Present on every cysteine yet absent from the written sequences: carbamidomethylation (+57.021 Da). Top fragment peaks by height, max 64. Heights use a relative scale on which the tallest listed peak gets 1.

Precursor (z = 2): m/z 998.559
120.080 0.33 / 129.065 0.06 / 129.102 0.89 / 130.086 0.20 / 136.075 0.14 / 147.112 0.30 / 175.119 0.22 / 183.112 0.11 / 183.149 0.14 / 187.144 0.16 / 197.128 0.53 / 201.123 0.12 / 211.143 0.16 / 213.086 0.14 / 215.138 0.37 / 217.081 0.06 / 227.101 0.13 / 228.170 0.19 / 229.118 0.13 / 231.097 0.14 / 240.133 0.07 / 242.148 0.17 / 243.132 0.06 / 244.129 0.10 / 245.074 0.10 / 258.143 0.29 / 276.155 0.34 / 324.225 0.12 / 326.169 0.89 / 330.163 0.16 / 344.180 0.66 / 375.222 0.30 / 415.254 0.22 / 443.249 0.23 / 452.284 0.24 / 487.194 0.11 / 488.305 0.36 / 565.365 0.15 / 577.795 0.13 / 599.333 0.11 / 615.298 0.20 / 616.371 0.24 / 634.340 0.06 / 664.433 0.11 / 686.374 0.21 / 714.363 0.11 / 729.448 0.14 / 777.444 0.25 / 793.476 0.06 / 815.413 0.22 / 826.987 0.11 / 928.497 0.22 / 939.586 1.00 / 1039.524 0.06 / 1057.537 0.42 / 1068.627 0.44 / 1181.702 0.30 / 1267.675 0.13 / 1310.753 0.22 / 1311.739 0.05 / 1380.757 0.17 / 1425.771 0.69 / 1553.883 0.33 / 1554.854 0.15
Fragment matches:
147.112,y1
276.155,y2
375.222,y3
488.305,y4
616.371,y5
729.448,y6
939.586,y8
1068.627,y9
1181.702,y10
1310.753,y11
1425.771,y12
1553.883,y13
777.444,y13^2
215.138,b2
344.180,b3
443.249,b4
686.374,b6
815.413,b7
928.497,b8
1057.537,b9
577.795,b10^2
1267.675,b11
634.340,b11^2
1380.757,b12
129.102,y1-H2O
130.086,y1-NH3
258.143,y2-H2O
599.333,y5-NH3
197.128,b2-H2O
326.169,b3-H2O
1039.524,b9-H2O
187.144,a2
415.254,a4
183.149,PL-CO internal
201.123,EV-CO internal
211.143,PL internal
213.086,TE-H2O internal
217.081,DE-CO internal
227.101,EP internal
228.170,VK internal
229.118,EV internal
231.097,TE internal
242.148,LQ internal
243.132,EL internal
244.129,KD internal
245.074,DE internal
324.225,PLL internal
330.163,TEV internal
452.284,PLLQ internal
565.365,PLLQL internal
664.433,PLLQLV internal
Matches:
* LTEVKDELEPLLQLVEK - confident
Elemental formula: C90H154N20O30
Calculated monoisotopic mass: 1995.1140 Da
Intensity explained: 89%
Bonds covered: 15 of 16
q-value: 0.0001
Source protein: Something about silencing protein 10 (Utp3, Q9JI13)

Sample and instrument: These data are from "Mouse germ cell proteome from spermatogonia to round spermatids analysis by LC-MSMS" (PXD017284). Biological source: Mus musculus. Recorded for this sample: material: male germ cells; fraction: fraction 2. The protein sample was treated with trypsin for digestion. Acquisition details: instrument Q Exactive HF, fragmentation HCD.